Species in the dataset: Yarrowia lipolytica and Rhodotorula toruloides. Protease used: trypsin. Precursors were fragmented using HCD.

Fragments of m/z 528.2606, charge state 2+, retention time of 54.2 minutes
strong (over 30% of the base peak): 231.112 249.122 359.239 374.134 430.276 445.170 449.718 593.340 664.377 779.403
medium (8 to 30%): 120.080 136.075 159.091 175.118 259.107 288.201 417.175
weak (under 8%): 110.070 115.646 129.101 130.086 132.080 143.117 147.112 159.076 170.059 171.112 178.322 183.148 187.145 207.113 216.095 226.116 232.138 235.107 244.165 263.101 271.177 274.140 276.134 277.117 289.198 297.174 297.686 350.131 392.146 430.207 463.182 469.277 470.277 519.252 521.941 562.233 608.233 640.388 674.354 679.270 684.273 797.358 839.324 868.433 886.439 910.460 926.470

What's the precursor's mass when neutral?
From (m/z − 1.00728) × 2 we get 1054.507 Da.

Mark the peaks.
175.118 y1 +R | 288.201 y2 +L | 359.239 y3 +A | 430.276 y4 +A | 593.340 y5 +Y | 297.174 y5²⁺ | 664.377 y6 +A | 779.403 y7 +N(deam) | 926.470 y8 +F | 277.117 b2 +EF | 392.146 b3 +N(deam) | 463.182 b4 +A | 271.177 y2-NH3 | 259.107 b2-H2O | 374.134 b3-H2O | 445.170 b4-H2O | 608.233 b5-H2O | 679.270 b6-H2O | 249.122 a2 | 519.252 prec-H2O²⁺ | 207.113 internal AY-CO | 235.107 internal AY | 263.101 internal FN(deam) | 350.131 internal N(deam)AY | 120.080 immonium F | 136.075 immonium Y

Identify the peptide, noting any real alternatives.
- EFN(deam)AYAALR (confidence 99%)

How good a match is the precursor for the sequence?
Error -1.6 ppm vs. calculated m/z 528.2615.

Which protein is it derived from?
60S ribosomal protein l13 (Rt10032_c19g6116, A0A511KP04, Rhodotorula toruloides), residues 212 to 220 (shared; other genes: 3).